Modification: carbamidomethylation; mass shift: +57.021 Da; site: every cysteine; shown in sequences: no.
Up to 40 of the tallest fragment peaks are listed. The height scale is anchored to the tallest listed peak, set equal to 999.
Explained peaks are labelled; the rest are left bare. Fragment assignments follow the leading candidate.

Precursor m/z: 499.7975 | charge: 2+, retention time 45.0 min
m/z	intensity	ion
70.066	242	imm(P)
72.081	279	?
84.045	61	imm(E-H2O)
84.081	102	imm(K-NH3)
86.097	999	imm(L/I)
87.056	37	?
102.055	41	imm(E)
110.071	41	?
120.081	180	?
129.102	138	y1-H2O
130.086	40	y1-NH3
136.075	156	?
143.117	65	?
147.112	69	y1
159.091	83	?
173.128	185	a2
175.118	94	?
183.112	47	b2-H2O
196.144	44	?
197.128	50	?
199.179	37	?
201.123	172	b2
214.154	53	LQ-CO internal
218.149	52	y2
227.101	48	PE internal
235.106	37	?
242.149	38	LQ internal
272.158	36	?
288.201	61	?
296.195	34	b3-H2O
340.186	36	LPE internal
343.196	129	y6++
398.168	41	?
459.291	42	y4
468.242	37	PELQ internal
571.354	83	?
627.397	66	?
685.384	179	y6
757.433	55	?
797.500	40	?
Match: LSLPELQAK [99%]
Theoretical neutral mass: 997.5808 Da | Intensity explained: 65% | Bonds covered: 5 of 8 | Protein match: Uncharacterized protein (PTTT1_LOCUS27616, A0A8J9SY17)

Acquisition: Species: Phaeodactylum tricornutum. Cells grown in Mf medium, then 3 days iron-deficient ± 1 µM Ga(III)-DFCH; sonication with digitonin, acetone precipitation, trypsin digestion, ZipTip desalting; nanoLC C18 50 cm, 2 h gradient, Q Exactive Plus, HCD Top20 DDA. Digest: trypsin. For these measurements the instrument was Q Exactive Plus.